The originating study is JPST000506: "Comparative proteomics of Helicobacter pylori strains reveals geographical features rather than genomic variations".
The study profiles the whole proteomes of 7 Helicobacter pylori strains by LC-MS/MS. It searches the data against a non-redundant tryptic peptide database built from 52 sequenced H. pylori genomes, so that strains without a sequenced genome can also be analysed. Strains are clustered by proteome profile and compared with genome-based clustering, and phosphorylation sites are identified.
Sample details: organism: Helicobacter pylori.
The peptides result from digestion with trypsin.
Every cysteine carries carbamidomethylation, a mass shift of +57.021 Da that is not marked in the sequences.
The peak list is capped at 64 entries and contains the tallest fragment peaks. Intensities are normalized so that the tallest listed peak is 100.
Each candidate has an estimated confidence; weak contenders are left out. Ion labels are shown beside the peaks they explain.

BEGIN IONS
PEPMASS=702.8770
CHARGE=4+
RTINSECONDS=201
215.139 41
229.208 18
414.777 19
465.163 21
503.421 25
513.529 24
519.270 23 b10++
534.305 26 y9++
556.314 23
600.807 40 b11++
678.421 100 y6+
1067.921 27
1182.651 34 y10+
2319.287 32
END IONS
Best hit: KSPIHVSSSNYIIEADFELFSIALK 0.60
Measured neutral mass: 2807.479 Da